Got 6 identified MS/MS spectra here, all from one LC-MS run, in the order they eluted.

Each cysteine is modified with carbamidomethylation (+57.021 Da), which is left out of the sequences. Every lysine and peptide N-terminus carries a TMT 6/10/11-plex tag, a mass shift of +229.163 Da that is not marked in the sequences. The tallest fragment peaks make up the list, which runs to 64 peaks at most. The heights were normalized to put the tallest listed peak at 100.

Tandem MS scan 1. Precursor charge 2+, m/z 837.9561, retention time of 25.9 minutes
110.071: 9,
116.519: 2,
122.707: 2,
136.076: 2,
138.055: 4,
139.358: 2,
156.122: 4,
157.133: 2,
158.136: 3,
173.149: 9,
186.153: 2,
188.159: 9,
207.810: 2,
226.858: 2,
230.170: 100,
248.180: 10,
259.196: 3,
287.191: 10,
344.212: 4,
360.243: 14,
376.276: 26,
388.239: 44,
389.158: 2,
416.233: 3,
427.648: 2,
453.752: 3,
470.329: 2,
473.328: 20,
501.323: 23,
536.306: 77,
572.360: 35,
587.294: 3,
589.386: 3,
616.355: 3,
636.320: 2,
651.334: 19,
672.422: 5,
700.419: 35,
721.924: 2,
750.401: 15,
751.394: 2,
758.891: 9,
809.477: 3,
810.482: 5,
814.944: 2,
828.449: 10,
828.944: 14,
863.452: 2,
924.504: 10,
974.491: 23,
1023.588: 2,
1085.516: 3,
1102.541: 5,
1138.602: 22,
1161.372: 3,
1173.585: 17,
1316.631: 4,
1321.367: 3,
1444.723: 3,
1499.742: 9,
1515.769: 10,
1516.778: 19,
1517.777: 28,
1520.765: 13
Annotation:
376.276 → y1 +K
536.306 → y2 +C
651.334 → y3 +D
750.401 → y4 +V
974.491 → y6 +HS
1102.541 → y7 +Q
1173.585 → y8 +A
587.294 → y8^2
287.191 → b1 +G
388.239 → b2 +T
501.323 → b3 +I
572.360 → b4 +A
700.419 → b5 +Q
924.504 → b7 +HS
1138.602 → b9 +VD
1085.516 → y7-NH3
453.752 → b7-H2O^2
259.196 → a1
360.243 → a2
473.328 → a3
672.422 → a5
828.449 → parent-H2O^2
828.944 → parent-NH3^2
110.071 → immonium H
230.170 → tag ion
Proposed peptide: GTIAQHSVDCK selected as M+1
Assignment confidence: very high
Close rivals: none
Mods: only the fixed ones
Formula: C65[13C]8H122N18[15N]2O22S
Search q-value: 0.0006
Species: Oreochromis niloticus

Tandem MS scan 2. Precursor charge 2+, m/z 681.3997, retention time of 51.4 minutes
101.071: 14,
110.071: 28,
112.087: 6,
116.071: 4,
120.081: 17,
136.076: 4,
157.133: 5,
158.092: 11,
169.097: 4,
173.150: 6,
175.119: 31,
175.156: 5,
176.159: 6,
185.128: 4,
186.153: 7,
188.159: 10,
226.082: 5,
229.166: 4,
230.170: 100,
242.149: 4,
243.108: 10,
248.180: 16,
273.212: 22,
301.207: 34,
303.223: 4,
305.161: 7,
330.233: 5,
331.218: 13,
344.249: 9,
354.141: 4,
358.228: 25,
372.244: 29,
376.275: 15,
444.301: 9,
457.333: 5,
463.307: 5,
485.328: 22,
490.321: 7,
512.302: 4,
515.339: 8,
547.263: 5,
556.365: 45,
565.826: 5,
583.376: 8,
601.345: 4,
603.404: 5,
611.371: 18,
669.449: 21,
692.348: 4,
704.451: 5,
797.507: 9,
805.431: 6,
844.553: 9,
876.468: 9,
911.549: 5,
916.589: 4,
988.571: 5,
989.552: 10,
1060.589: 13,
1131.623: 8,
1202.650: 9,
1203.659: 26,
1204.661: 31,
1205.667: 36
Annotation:
175.119 → y1 +R
692.348 → y5
805.431 → y6 +I
876.468 → y7 +A
989.552 → y8 +L
1060.589 → y9 +A
301.207 → b1 +A
372.244 → b2 +A
485.328 → b3 +L
556.365 → b4 +A
669.449 → b5 +I
797.507 → b6 +Q
911.549 → b7 +N
158.092 → y1-NH3
305.161 → y2-NH3
547.263 → y4-NH3
273.212 → a1
344.249 → a2
457.333 → a3
101.071 → immonium Q
112.087 → immonium R-NH3
120.081 → immonium F
230.170 → tag ion
Proposed peptide: AALAIQNQFR selected as M+1
Assignment confidence: very high
Close rivals: none
Mods: only the fixed ones
Formula: C58[13C]4H102N17[15N]O16
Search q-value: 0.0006
Species: Oreochromis niloticus

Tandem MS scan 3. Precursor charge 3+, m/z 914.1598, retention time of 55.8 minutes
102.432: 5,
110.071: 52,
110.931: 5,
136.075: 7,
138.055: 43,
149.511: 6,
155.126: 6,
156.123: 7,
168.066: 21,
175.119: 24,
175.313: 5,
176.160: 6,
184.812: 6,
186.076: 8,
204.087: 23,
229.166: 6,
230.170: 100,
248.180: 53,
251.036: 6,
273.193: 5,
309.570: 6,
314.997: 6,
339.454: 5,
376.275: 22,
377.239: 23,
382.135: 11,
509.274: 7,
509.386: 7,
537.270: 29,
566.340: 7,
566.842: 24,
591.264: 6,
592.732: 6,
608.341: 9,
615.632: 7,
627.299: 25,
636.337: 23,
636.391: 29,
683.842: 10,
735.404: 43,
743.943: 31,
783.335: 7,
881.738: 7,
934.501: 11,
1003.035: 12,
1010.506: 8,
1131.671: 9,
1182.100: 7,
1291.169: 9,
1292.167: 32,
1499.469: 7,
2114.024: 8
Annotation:
376.275 → y1 +K
636.391 → y3 +PY
1131.671 → y7
566.340 → y7^2
743.943 → y10^2 +LIE
934.501 → y13^2 +HED
1003.035 → y14^2 +H
377.239 → b1 +F
537.270 → b2 +C
636.337 → b3 +V
735.404 → b4 +V
627.299 → b8^2
683.842 → b9^2 +L
509.274 → a2
608.341 → a3
382.135 → int HED
110.071 → immonium H
136.075 → immonium Y
230.170 → tag ion
566.842 → y7^2+i
Proposed peptide: FCVVHHEDLIEPLREPYK selected as M+1
Assignment confidence: very high
Close rivals: none
Mods: only the fixed ones
Formula: C120[13C]8H197N29[15N]2O33S
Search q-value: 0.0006

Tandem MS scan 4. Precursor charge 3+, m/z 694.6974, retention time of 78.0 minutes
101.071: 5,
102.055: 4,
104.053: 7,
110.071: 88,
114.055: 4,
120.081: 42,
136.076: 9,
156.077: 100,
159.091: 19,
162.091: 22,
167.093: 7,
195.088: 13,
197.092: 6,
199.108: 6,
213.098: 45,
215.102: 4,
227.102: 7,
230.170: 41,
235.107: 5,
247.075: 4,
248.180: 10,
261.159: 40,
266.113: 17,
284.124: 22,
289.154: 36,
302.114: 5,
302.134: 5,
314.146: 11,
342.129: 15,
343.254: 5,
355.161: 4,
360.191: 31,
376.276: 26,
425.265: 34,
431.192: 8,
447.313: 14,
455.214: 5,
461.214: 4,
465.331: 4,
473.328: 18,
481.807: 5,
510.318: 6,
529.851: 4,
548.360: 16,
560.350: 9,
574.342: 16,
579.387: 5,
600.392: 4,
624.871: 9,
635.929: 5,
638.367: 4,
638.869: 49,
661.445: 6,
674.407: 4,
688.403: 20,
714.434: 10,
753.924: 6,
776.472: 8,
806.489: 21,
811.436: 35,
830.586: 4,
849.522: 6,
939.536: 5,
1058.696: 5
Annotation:
156.077 → y1 +H
213.098 → y2 +G
314.146 → y3 +T
461.214 → y4 +F
849.522 → b3 +KFD
425.265 → b3^2
481.807 → b4^2 +L
510.318 → b5^2 +G
574.342 → b6^2 +Q
638.869 → b7^2 +E
688.403 → b8^2 +V
753.924 → b9^2 +M
811.436 → b10^2 +D
195.088 → y2-H2O
247.075 → int MD
101.071 → immonium Q
102.055 → immonium E
104.053 → immonium M
110.071 → immonium H
120.081 → immonium F
230.170 → tag ion
Proposed peptide: KFDLGQEVMDFTGH
Assignment confidence: very high
Close rivals: none
Mods: only the fixed ones
Formula: C88[13C]8H146N20[15N]2O27S
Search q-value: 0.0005
Species: Oreochromis niloticus

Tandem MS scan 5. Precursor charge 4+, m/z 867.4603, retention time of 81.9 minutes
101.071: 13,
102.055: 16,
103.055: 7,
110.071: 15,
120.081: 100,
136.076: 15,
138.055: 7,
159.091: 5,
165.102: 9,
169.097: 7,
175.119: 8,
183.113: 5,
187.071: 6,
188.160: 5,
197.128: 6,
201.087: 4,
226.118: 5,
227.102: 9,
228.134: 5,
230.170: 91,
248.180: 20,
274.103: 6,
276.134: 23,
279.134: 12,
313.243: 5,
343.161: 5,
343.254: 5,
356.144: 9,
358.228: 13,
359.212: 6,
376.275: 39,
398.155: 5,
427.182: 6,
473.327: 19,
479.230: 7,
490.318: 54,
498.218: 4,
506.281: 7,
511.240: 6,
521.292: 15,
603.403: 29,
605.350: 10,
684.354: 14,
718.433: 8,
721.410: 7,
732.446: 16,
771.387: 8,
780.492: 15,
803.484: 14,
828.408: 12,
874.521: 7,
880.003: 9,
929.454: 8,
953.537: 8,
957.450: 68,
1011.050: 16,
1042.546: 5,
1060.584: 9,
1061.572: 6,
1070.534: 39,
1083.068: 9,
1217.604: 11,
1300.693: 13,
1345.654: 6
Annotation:
376.275 → y1 +K
490.318 → y2 +N
603.403 → y3 +I
732.446 → y4 +E
803.484 → y5 +A
874.521 → y6 +A
1300.693 → y10
880.003 → y12^2 +TK
953.537 → y13^2 +F
1011.050 → y14^2 +D
1060.584 → y15^2 +V
358.228 → b1 +Q
521.292 → b2 +Y
684.354 → b3 +Y
771.387 → b4 +S
828.408 → b5 +G
957.450 → b6 +E
1070.534 → b7 +I
1217.604 → b8 +F
1345.654 → b9 +Q
1083.068 → b14^2
929.454 → a6
1042.546 → a7
187.071 → int GE
201.087 → int EA
227.102 → int PE
228.134 → int QV
274.103 → int SGE
276.134 → int FQ
343.161 → int QVD
356.144 → int PEE
427.182 → int PEEA
498.218 → int PEEAA
721.410 → int DFTK
101.071 → immonium Q
102.055 → immonium E
120.081 → immonium F
136.076 → immonium Y
230.170 → tag ion
Proposed peptide: QYYSGEIFQVDFTKPEEAAAEINK selected as M+2
Assignment confidence: very high
Close rivals: none
Mods: only the fixed ones
Formula: C150[13C]12H245N32[15N]3O48
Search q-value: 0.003
Species: Oreochromis niloticus

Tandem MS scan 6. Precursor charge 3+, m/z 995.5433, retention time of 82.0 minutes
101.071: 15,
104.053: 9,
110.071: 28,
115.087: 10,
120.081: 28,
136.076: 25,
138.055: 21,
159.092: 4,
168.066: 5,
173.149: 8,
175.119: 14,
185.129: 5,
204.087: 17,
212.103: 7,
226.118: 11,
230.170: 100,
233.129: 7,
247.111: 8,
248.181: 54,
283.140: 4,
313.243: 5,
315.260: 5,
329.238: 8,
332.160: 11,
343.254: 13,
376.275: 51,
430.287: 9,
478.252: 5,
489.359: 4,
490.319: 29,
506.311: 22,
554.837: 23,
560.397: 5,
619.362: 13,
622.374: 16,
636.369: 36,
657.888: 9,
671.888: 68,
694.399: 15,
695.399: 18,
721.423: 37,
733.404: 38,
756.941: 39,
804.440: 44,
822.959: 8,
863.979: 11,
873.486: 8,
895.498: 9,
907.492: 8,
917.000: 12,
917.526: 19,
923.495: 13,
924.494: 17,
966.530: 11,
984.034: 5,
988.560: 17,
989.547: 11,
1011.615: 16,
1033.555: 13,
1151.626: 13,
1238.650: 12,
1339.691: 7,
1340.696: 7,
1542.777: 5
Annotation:
376.275 → y1 +K
490.319 → y2 +N
619.362 → y3 +E
733.404 → y4 +N
804.440 → y5 +A
917.526 → y6 +L
988.560 → y7 +A
1151.626 → y8 +Y
1238.650 → y9 +S
1011.615 → b7
506.311 → b7^2
554.837 → b8^2 +P
636.369 → b9^2 +Y
671.888 → b10^2 +A
721.423 → b11^2 +V
756.941 → b12^2 +A
1033.555 → b17^2
863.979 → b14-H2O^2
907.492 → b15-H2O^2
185.129 → int AL
212.103 → int NP
332.160 → int PYA
104.053 → immonium M
136.076 → immonium Y
230.170 → tag ion
Proposed peptide: RLPSLTNPYAVAMTSYALANENK selected as M+2
Assignment confidence: very high
Close rivals: none
Mods: only the fixed ones
Formula: C127[13C]8H218N32[15N]2O39S
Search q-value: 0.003

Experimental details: The sample was taken from Oreochromis niloticus niloticus. Nile tilapia were infected with a virulent Streptococcus agalactiae strain (HN016) or its attenuated passage-derived strain (YM001), alongside uninfected controls, to study how the pathogen causes acute meningitis. Host tissues were analysed by TMT-labelled quantitative proteomics with high-pH peptide fractionation. Sample conditions: fraction: 10. Enzymatic digestion was performed using trypsin. How were the spectra acquired? On Q Exactive, using HCD.